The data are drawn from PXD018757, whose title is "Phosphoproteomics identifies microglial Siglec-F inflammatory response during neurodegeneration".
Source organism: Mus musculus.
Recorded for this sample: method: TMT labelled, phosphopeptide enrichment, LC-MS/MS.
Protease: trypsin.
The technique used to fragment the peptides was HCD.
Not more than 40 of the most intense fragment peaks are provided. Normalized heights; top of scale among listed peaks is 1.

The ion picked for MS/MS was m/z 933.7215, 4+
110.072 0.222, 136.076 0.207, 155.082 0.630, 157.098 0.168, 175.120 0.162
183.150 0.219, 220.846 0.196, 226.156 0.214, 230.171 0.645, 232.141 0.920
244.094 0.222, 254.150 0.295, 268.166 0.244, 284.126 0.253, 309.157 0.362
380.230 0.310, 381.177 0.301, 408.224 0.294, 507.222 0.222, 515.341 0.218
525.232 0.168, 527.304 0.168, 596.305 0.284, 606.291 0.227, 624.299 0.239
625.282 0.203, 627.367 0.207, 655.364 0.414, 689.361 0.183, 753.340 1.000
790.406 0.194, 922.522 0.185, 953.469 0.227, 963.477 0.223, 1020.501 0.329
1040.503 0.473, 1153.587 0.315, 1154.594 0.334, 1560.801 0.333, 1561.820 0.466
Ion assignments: {"136.08": "imm(Y)", "155.08": "int(PG)", "157.10": "int(GV)", "175.12": "y1", "230.17": "whole tag", "232.14": "y2", "244.09": "int(DQ)", "254.15": "int(VPG)", "268.17": "int(PIG)", "284.13": "int(PGE)", "309.16": "int(PGPG)", "381.18": "int(PPGE)", "408.22": "int(PGPGV)", "525.23": "int(PPGEGS)", "527.30": "b3-H3PO4", "625.28": "b3", "655.36": "b5-H3PO4", "689.36": "y6", "753.34": "b5", "790.41": "y7", "922.52": "b8-H3PO4", "953.47": "y8", "963.48": "b7", "1020.50": "b8", "1040.50": "y9", "1153.59": "y10", "1154.59": "y10 13C", "1560.80": "y15"}
Possible sequences: {"(tmt)-S(ph)LDGAPIGVVDQSPPGEGSVPGPGVISYTTIQDGR": "very likely"}
Chemical formula: C156[13C]4H257N41[15N]O58P
Monoisotopic mass: 3730.8294 Da
Share of listed intensity explained: 76%
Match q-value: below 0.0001
Protein match: Band 4.1-like protein 2 (Epb41l2, O70318)
Measured neutral mass: 3730.857 Da
Order not shown by the fragments: S1-D3, G4-A5, P6-I7, V9-V20, P21-V25, T30-D33